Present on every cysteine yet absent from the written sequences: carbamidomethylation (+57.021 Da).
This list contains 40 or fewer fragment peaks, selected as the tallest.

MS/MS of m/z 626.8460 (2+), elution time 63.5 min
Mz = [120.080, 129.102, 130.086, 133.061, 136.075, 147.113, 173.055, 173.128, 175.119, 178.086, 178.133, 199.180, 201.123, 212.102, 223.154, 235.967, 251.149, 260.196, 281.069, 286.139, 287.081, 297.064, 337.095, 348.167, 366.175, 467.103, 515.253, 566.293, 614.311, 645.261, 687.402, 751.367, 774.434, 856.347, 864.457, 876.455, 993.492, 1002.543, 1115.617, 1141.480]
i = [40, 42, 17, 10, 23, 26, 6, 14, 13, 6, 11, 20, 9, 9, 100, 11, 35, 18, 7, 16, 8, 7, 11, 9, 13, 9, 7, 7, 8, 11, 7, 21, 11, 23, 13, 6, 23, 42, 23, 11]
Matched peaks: 147.113 (y1), 260.196 (y2), 687.402 (y6), 774.434 (y7), 1002.543 (y9), 1115.617 (y10), 251.149 (b2), 366.175 (b3), 566.293 (b5), 751.367 (b7), 864.457 (b8), 993.492 (b9), 129.102 (y1-H2O), 130.086 (y1-NH3), 348.167 (b3-H2O), 223.154 (a2), 173.128 (internal LS-CO), 201.123 (internal LS)
Leading candidate: HIDLSGQLELK, 0.99
Mods: none
Elemental formula: C55H93N15O18
From protein: Cullin-associated NEDD8-dissociated protein 1 (CAND1, Q86VP6)
Location: 848-858
Organism: Homo sapiens
Observed mass: 1251.677 Da
Cleavage: one end was not made by the enzyme
Residues the ladder does not order: G6-Q7

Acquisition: Species sampled: Homo sapiens. The sample was digested using trypsin. Acquisition details: instrument Q Exactive HF, fragmentation HCD.